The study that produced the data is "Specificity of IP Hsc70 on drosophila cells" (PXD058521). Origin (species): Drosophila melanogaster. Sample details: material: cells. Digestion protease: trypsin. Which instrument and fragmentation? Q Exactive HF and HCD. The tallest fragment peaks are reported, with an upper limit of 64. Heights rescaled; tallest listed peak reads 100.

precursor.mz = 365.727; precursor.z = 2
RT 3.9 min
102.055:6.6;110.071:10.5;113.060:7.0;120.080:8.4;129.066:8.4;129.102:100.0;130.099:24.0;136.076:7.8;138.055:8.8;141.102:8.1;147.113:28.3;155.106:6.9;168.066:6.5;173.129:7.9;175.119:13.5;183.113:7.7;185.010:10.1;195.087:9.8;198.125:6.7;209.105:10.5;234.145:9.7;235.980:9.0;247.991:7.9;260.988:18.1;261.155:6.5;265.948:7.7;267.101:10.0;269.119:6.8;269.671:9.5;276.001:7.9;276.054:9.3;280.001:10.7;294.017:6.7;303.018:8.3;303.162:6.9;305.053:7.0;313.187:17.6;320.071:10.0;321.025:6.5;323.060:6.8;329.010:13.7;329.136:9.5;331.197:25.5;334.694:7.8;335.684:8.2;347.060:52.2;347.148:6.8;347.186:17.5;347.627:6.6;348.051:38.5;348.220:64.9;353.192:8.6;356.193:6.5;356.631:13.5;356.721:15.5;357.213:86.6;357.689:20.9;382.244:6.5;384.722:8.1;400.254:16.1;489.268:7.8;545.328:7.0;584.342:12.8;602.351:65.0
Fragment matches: 147.113 [y1 +K], 234.145 [y2 +S], 331.197 [y3 +P], 545.328 [y5 +LT], 602.351 [y6 +G], 400.254 [b4], 584.342 [b6 +PS], 129.102 [y1-H2O], 313.187 [y3-H2O], 382.244 [b4-H2O], 356.721 [precursor-H2O(2+)], 357.213 [precursor-NH3(2+)]
Proposed peptide: KGLTPSK (0.95)
PTMs: none
Chemical formula: C32H59N9O10
Calculated monoisotopic mass: 729.4385 Da
Explained intensity: 39%
Backbone bonds with an ion: 5 of 6
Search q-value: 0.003
Source protein: Small ribosomal subunit protein uS15 (RpS13, Q03334)
Protein positions: 43-49
Taxon: Drosophila melanogaster
Observed mass: 729.439 Da
Stretches of unproven order: L3-T4